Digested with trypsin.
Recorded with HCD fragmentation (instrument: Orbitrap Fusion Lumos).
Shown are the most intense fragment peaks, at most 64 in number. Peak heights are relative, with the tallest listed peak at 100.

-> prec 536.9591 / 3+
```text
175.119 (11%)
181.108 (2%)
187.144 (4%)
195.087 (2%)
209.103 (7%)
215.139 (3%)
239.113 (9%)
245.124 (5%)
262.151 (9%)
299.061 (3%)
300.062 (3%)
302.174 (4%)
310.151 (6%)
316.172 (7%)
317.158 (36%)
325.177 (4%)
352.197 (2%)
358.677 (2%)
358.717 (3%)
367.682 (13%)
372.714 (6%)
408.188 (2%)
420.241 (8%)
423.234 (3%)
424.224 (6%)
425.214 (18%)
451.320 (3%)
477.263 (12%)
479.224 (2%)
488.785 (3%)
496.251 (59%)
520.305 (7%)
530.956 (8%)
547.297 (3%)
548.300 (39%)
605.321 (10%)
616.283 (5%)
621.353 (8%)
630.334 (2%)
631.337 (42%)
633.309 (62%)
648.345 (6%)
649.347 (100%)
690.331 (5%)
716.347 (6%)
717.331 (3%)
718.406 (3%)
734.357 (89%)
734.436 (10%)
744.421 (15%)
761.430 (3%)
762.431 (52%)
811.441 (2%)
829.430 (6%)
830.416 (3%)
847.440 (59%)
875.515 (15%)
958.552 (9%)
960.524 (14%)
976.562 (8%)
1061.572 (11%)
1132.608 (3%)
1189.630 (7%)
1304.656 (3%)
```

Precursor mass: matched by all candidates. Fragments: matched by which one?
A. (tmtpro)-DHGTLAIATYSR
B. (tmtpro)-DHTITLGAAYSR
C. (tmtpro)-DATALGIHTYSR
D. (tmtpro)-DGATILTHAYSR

D.

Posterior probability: 99%
Annotated peaks: 175.119 = y1 +R | 262.151 = y2 +S | 425.214 = y3 +Y | 496.251 = y4 +A | 633.309 = y5 +H | 317.158 = y5^2+ | 734.357 = y6 +T | 367.682 = y6^2+ | 847.440 = y7 +L | 424.224 = y7^2+ | 960.524 = y8 +I | 1061.572 = y9 +T | 1132.608 = y10 +A | 1189.630 = y11 +G | 420.241 = b1 +(tmtpro)-D | 477.263 = b2 +G | 548.300 = b3 +A | 649.347 = b4 +T | 762.431 = b5 +I | 875.515 = b6 +L | 976.562 = b7 +T | 245.124 = y2-NH3 | 408.188 = y3-NH3 | 479.224 = y4-NH3 | 616.283 = y5-NH3 | 716.347 = y6-H2O | 717.331 = y6-NH3 | 358.677 = y6-H2O^2+ | 829.430 = y7-H2O | 830.416 = y7-NH3 | 631.337 = b4-H2O | 744.421 = b5-H2O | 958.552 = b7-H2O | 520.305 = a3 | 621.353 = a4 | 734.436 = a5 | 530.956 = p-H2O^3+ | 181.108 = internal-HA-CO | 187.144 = internal-TI-CO | 209.103 = internal-HA | 215.139 = internal-TI | 239.113 = internal-TH | 310.151 = internal-THA | 352.197 = internal-LTH | 423.234 = internal-LTHA